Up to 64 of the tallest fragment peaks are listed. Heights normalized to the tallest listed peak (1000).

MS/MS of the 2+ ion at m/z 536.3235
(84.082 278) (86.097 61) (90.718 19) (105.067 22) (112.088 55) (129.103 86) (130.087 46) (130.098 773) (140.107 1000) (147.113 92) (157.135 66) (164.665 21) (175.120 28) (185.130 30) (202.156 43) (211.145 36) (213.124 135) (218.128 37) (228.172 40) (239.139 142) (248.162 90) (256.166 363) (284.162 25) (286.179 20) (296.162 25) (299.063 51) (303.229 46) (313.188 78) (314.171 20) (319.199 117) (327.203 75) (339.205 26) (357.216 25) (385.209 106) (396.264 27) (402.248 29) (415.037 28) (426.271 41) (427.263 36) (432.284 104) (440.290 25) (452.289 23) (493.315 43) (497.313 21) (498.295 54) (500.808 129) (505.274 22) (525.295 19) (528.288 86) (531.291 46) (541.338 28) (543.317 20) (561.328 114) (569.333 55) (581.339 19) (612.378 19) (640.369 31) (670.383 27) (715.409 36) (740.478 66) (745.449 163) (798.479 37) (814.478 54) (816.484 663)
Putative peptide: AK(prop)AK(prop)ELATK
ID confidence: strong, 90%
Mods: propionylation on K2 and propionylation on K4
Error: -1.0 ppm
Share of listed intensity explained: 49%
Source protein: Large ribosomal subunit protein eL8 (RPL7A, P62424)
Order taken from the database: none
Fragment ions:
(84.082 278) [immonium K-NH3] (86.097 61) [immonium L/I] (90.718 19) [?] (105.067 22) [?] (112.088 55) [?] (129.103 86) [y1-H2O] (130.087 46) [y1-NH3] (130.098 773) [?] (140.107 1000) [?] (147.113 92) [y1] (157.135 66) [?] (164.665 21) [?] (175.120 28) [?] (185.130 30) [?] (202.156 43) [?] (211.145 36) [?] (213.124 135) [?] (218.128 37) [?] (228.172 40) [a2] (239.139 142) [b2-NH3] (248.162 90) [y2] (256.166 363) [b2] (284.162 25) [?] (286.179 20) [int LAT] (296.162 25) [int ELA-H2O] (299.063 51) [?] (303.229 46) [?] (313.188 78) [?] (314.171 20) [int ELA] (319.199 117) [y3] (327.203 75) [b3] (339.205 26) [?] (357.216 25) [?] (385.209 106) [int AK(prop)E] (396.264 27) [?] (402.248 29) [?] (415.037 28) [?] (426.271 41) [?] (427.263 36) [?] (432.284 104) [y4] (440.290 25) [int K(prop)AK(prop)] (452.289 23) [?] (493.315 43) [b4-H2O] (497.313 21) [?] (498.295 54) [int AK(prop)EL] (500.808 129) [y8 2+] (505.274 22) [?] (525.295 19) [?] (528.288 86) [?] (531.291 46) [?] (541.338 28) [?] (543.317 20) [y5-H2O] (561.328 114) [y5] (569.333 55) [int K(prop)AK(prop)E] (581.339 19) [?] (612.378 19) [a5] (640.369 31) [b5] (670.383 27) [?] (715.409 36) [?] (740.478 66) [?] (745.449 163) [y6] (798.479 37) [y7-H2O] (814.478 54) [?] (816.484 663) [y7]

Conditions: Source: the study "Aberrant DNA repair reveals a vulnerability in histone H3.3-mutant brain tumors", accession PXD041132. Species sampled: Homo sapiens. The sample: strain: U2OS; material: cells (histone gel bands from total extract). Cleaved with trypsin. Instrument: Q Exactive HF; fragmentation: HCD.